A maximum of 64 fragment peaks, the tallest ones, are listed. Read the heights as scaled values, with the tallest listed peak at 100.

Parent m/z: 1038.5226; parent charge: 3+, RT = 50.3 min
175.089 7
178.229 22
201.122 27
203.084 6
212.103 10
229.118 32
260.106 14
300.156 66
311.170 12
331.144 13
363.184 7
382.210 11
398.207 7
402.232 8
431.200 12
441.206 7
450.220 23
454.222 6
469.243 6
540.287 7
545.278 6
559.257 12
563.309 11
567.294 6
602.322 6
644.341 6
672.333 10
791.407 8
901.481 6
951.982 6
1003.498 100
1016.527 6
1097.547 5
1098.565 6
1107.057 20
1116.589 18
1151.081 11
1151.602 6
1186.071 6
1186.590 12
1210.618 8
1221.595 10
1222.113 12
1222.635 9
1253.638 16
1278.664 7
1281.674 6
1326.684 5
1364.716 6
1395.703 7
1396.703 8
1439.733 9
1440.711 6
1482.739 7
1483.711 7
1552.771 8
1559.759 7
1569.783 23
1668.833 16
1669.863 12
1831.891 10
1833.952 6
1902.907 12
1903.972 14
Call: DIAMQIAASPNVAYVSTQHIPDEVISSEK, probability 0.99
Elemental formula: C135H217N35O47S
Cleavages seen: 19 of 28
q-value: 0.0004
Source protein: Multifunctional fusion protein (tsf, M9PRZ8)
Location: 98-126
Precursor neutral mass: 3112.546 Da
Fragment annotation: 363.184 -> y3, 450.220 -> y4, 563.309 -> y5, 791.407 -> y7, 1003.498 -> y9, 1116.589 -> y10, 1253.638 -> y11, 1482.739 -> y13, 1569.783 -> y14, 1668.833 -> y15, 1831.891 -> y16, 1902.907 -> y17, 951.982 -> y17²⁺, 1107.057 -> y20²⁺, 1186.071 -> y22²⁺, 1221.595 -> y23²⁺, 229.118 -> b2, 300.156 -> b3, 431.200 -> b4, 559.257 -> b5, 672.333 -> b6, 1098.565 -> y10-H2O, 1552.771 -> y14-NH3, 201.122 -> a2, 644.341 -> a6, 175.089 -> int(AM-CO), 203.084 -> int(AM), 212.103 -> int(PN), 260.106 -> int(MQ), 311.170 -> int(PNV), 331.144 -> int(AMQ), 382.210 -> int(PNVA)

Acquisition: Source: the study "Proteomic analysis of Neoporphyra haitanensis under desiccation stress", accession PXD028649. The material is from Pyropia haitanensis. Sample conditions: material: thalli; treatment: desiccation to 5% relative water content. Cleaved with trypsin. Tandem mass spectra were obtained on Orbitrap Fusion Lumos by means of HCD fragmentation.